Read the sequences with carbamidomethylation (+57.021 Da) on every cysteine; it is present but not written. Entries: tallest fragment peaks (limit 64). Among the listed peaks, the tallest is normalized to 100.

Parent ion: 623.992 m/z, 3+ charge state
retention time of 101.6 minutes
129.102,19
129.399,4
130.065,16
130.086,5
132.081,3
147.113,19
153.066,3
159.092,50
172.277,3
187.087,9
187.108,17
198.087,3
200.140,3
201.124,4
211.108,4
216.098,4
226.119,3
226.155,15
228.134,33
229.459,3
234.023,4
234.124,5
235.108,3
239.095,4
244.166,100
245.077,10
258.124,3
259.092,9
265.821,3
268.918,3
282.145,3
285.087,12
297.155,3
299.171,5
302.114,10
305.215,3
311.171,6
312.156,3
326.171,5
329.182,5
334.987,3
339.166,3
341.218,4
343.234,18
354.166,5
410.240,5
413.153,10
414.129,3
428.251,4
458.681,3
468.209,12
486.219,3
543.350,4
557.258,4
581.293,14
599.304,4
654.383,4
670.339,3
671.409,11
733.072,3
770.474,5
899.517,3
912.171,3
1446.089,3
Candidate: EEINLAWDEVQSLVPK (prob. 99%)
Modified residues: none | Calculated monoisotopic mass: 1868.9520 Da | Share of listed intensity explained: 73% | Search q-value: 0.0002 | Measured neutral mass: 1868.954 Da
Labelled peaks: [(129.10, "y1-H2O+"), (130.09, "y1-NH3+"), (147.11, "y1+"), (159.09, "immonium W"), (198.09, "int(QS-H2O)"), (200.14, "int(IN-CO)"), (201.12, "int(SL)"), (216.10, "int(QS)"), (226.16, "y2-H2O+"), (228.13, "int(IN)"), (244.17, "y2+"), (245.08, "int(DE)"), (258.12, "int(AW)"), (259.09, "b2+"), (299.17, "int(NLA)"), (302.11, "int(WD)"), (311.17, "int(QSL-H2O)"), (329.18, "int(QSL)"), (341.22, "int(INL)"), (343.23, "y3+"), (354.17, "b3-H2O+"), (428.25, "int(VQSL)"), (468.21, "b4-H2O+"), (486.22, "b4+"), (543.35, "y5+"), (581.29, "b5-H2O+"), (599.30, "b5+"), (654.38, "y6-NH3+"), (670.34, "b6+"), (671.41, "y6+"), (770.47, "y7+"), (899.52, "y8+")]

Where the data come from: Protease used: trypsin. Acquired on Q Exactive.